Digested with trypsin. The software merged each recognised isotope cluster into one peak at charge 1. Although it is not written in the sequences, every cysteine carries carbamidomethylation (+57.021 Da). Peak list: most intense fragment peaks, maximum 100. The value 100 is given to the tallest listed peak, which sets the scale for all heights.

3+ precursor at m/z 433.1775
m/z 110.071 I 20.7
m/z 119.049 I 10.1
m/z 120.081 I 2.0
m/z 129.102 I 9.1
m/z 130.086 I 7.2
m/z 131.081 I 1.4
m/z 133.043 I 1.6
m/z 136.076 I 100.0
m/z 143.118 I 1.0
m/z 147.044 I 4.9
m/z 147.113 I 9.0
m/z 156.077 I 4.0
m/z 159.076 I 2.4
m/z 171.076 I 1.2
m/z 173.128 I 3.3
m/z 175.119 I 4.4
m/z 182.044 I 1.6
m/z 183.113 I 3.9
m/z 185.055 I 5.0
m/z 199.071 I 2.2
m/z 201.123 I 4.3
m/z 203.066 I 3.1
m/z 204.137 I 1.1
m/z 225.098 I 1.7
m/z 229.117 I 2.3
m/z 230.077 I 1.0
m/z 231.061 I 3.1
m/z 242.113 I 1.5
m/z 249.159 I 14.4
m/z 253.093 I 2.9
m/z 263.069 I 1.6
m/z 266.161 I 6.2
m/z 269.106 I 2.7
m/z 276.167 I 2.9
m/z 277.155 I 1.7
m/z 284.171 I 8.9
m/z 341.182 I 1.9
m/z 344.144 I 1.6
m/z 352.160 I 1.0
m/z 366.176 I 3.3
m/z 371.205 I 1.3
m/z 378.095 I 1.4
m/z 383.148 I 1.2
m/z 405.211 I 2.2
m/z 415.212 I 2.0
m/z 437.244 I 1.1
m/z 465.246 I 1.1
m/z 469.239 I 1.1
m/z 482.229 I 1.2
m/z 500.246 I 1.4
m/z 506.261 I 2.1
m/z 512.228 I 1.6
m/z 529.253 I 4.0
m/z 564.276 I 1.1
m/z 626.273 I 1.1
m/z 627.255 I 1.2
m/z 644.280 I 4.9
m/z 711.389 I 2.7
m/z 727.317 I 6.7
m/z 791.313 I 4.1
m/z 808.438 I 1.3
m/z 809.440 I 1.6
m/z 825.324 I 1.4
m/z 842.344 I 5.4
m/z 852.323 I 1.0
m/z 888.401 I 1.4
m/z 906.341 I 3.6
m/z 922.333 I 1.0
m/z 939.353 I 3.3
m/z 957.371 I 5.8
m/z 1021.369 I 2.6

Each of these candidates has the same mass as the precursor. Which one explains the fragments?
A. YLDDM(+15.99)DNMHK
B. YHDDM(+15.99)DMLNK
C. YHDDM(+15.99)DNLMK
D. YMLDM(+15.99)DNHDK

A; YLDDM(+15.99)DNMHK.

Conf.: near certain
Labelled peaks: 147.113 -> y1; 284.171 -> y2; 415.212 -> y3; 529.253 -> y4; 644.280 -> y5; 791.313 -> y6; 906.341 -> y7; 1021.369 -> y8; 277.155 -> b2; 129.102 -> y1-18; 130.086 -> y1-17; 266.161 -> y2-18; 512.228 -> y4-17; 626.273 -> y5-18; 627.255 -> y5-17; 727.317 -> y6-64; 842.344 -> y7-64; 957.371 -> y8-64; 249.159 -> a2; 201.123 -> LD-28 internal; 203.066 -> DD-28 internal; 229.117 -> LD internal; 230.077 -> DN internal; 231.061 -> DD internal; 263.069 -> DM(+15.99) internal; 269.106 -> MH internal; 344.144 -> LDD internal; 378.095 -> DDM(+15.99) internal; 383.148 -> NMH internal; 110.071 -> immonium H; 136.076 -> immonium Y